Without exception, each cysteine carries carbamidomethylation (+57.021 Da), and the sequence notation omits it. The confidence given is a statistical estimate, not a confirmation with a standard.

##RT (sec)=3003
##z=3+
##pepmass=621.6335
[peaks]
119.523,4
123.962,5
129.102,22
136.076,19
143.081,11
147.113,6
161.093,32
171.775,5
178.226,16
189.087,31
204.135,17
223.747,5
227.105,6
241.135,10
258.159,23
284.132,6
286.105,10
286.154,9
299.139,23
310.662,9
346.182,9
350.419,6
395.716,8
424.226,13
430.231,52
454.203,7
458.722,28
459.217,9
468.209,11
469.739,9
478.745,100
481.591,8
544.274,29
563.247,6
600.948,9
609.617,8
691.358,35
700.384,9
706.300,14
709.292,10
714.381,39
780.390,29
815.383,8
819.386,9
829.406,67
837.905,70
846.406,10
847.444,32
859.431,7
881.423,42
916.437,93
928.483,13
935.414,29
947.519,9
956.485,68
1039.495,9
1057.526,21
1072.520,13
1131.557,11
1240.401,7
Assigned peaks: y(1) 147.113; y(2) 204.135; y(4) 430.231; y(5) 544.274; y(7) 714.381; y(8) 829.406; y(9) 928.483; y(10) 1057.526; y(13)++ 700.384; y(14)++ 780.390; y(15)++ 837.905; y(16)++ 881.423; b(2) 189.087; b(8) 935.414; b(8)++ 468.209; y(1)-H2O 129.102; b(3)-H2O 286.105; a(2) 161.093; internal-PE 227.105
Putative IDs:
  TSDCTLKEVDGLNPEGK, 99%
Modified residues: only the fixed ones
Formula: C76H127N21O31S
Monoisotopic mass: 1861.8728 Da
Intensity explained: 43%
Bond coverage: 12 of 16
Neutral mass: 1861.879 Da
Residues whose order the peaks leave open: T5-K7, G11-L12, P14-E15
Probable second peptide in the scan: HVSPAGAAVGVPLSEDEAR (3+, m/z 621.32): b(8) 691.358; y(6) 706.300; y(7) 819.386; b(10) 847.444; y(8) 916.437

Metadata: Peptides were produced with trypsin as the protease. Tandem mass spectra were obtained on Orbitrap Fusion Lumos by means of HCD fragmentation.